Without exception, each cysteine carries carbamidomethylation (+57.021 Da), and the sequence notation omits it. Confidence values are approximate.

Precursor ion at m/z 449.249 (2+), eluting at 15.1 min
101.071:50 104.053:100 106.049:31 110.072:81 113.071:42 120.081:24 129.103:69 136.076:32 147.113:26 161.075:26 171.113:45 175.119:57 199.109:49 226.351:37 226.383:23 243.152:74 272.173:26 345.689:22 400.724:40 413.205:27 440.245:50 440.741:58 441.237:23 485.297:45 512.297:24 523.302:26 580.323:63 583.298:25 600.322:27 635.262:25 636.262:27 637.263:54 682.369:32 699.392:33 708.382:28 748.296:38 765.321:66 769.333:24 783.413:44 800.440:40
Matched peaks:
* 171.11 = a2
* 175.12 = y1
* 199.11 = b2
* 243.15 = y4^2+
* 272.17 = y2
* 400.72 = y7^2+
* 413.21 = b4
* 440.25 = p-18^2+
* 440.74 = p-17^2+
* 485.30 = y4
* 583.30 = y5-17
* 600.32 = y5
* 682.37 = y6-17
* 699.39 = y6
* 783.41 = y7-17
* 800.44 = y7
Sequence: PTVDGRPR
Estimated confidence: almost certain
PTMs: none | Elemental formula: C37H64N14O12 | Calculated monoisotopic mass: 896.4828 Da | Intensity explained: 41% | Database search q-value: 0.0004 | Protein match: NHS-like protein 3 (NHSL3, Q9P206) | Protein positions: 198-205 | Organism: Homo sapiens | Precursor neutral mass: 896.483 Da | Termini: one end was not made by the enzyme | Stretches of unproven order: G5-R6

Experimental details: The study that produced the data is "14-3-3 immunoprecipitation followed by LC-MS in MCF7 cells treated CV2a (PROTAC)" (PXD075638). Sample organism: Homo sapiens. Sample details: strain: MCF7; material: cells; extract: pan-14-3-3 immunoprecipitation. The proteins underwent trypsin digestion. Instrument: Orbitrap Exploris 480; fragmentation: HCD.